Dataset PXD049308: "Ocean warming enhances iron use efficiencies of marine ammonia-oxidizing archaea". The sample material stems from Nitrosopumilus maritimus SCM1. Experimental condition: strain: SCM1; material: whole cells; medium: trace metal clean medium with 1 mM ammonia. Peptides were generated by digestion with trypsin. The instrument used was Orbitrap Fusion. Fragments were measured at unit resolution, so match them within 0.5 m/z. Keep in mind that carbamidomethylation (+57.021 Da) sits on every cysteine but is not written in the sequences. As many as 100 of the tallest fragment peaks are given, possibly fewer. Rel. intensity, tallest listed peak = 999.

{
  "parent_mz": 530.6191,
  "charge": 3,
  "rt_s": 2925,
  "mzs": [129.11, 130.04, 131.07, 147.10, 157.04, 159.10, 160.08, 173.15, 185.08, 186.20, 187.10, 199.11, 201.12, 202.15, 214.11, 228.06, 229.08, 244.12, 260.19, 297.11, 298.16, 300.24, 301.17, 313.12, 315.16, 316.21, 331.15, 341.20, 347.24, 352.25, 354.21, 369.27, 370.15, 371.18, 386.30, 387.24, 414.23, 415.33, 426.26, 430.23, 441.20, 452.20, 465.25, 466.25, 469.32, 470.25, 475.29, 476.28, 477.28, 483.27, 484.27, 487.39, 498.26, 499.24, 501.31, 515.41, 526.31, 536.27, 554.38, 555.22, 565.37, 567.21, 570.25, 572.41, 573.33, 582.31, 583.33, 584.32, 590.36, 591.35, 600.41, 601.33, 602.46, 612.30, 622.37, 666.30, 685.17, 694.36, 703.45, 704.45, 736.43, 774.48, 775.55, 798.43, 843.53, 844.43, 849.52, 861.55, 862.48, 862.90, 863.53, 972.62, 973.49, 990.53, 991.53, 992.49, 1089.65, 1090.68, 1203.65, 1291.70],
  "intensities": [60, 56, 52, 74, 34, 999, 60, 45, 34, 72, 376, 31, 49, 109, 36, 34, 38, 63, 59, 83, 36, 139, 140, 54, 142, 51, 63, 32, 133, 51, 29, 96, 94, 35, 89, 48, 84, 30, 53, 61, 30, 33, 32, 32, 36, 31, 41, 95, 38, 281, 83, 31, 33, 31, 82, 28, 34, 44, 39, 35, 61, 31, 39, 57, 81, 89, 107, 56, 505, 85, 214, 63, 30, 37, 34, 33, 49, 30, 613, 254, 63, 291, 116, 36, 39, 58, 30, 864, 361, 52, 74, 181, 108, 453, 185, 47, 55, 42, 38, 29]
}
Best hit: SVISNVESALNESLK
P(correct): 0.99
Monoisotopic mass: 1588.8308 Da; Share of listed intensity explained: 68%; Cleavages seen: 13 of 14; Species: Nitrosopumilus maritimus; Precursor neutral mass: 1588.835 Da
Peak identities:
129.11	y1-H2O
147.10	y1
159.10	a2
187.10	b2
260.19	y2
300.24	b3
347.24	y3
369.27	b4-H2O
476.28	y4
477.28	y4 iso1
483.27	b5-H2O
501.31	b5
573.33	y5-NH3
582.31	b6-H2O
583.33	b6-NH3
590.36	y5
591.35	y5 iso1
600.41	b6
601.33	b6 iso1
622.37	b12 2+
703.45	y6
704.45	y6 iso1
774.48	y7
775.55	y7 iso1
798.43	b8-H2O
843.53	y8-H2O
861.55	y8
862.48	y8 iso1
972.62	a10 or y9-H2O
990.53	y9
991.53	y9 iso1
1089.65	y10
1090.68	y10 iso1
1203.65	y11